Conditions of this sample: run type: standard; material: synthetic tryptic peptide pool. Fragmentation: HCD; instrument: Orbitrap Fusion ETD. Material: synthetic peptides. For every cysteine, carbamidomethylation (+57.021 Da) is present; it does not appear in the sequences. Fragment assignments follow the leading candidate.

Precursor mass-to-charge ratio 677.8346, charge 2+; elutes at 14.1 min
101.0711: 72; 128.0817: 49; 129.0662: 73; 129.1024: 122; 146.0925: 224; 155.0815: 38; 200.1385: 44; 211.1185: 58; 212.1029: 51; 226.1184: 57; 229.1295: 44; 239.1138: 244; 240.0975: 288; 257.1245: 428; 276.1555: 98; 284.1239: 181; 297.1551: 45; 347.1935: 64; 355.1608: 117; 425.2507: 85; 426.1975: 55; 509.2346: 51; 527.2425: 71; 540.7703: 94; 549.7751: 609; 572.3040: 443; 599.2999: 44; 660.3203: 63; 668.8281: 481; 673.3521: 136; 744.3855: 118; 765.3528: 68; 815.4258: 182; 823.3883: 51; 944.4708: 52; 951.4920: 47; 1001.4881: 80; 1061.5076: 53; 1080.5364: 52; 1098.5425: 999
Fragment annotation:
  101.0711 a1
  155.0815 int PG
  200.1385 int AK
  226.1184 int QP
  229.1295 a2
  239.1138 b2-H2O
  240.0975 b2-NH3
  257.1245 b2
  276.1555 y2
  284.1239 int PGE
  297.1551 int PQA
  347.1935 y3
  355.1608 int PGEA
  425.2507 int PQAK
  426.1975 int PGEAA
  527.2425 int PGEAAT
  540.7703 y11-H2O^2
  549.7751 y11^2
  572.3040 y5
  668.8281 parent-H2O^2
  673.3521 y6
  744.3855 y7
  765.3528 b8-H2O
  815.4258 y8
  944.4708 y9
  1001.4881 y10
  1061.5076 b11-H2O
  1080.5364 y11-H2O
  1098.5425 y11
ID: QQPGEAATPQAKE (confidence 99%)
Modified residues: none
Theoretical neutral mass: 1353.6525 Da
Bond coverage: 9 of 12
Neutral mass: 1353.655 Da
Termini: one end was not made by the enzyme
Stretches of unproven order: P9-Q10, K12-E13